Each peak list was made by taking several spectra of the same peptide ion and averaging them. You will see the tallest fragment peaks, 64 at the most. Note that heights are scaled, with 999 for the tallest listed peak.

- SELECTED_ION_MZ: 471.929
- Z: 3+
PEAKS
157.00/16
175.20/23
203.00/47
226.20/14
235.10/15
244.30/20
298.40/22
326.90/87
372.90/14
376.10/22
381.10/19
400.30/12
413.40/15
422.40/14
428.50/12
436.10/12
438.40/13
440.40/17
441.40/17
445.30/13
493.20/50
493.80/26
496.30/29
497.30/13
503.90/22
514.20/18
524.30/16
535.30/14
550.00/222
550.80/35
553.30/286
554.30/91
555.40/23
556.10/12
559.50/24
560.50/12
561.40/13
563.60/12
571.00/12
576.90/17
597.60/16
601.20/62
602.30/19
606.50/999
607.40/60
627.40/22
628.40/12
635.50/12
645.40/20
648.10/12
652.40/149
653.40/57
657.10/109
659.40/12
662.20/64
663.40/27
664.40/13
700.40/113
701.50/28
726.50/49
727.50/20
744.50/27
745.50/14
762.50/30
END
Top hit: TTLLAYVVGDHPK
Estimated confidence: 99%
Modifications: none
Chemical formula: C65H104N16O19
Calculated mass: 1412.7664 Da
Matched intensity: 69%
Bonds covered: 8 of 12
Protein's organism: Schizosaccharomyces pombe
Order not shown by the fragments: A5-V7, D10-H11, P12-K13
Assignments: {"y_2+ +PK": 244.30, "y_4+ +DH": 496.30, "y_5+ +G": 553.30, "y_6+ +V": 652.40, "y_6++": 326.90, "y_9++ +AYV": 493.20, "y_10++ +L": 550.00, "y_11++ +L": 606.50, "y_12++ +T": 657.10, "b_2+ +TT": 203.00, "b_7+": 762.50, "b_6-H2O+": 645.40, "b_7-H2O+": 744.50, "a_2+": 175.20, "y_4+ iso1": 497.30, "y_5+ iso1": 554.30, "y_6+ iso1": 653.40, "b_7-H2O+ iso1": 745.50}

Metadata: Sample origin: Schizosaccharomyces pombe. Fragmentation | CID. Fragment m/z values are accurate only to about 0.5.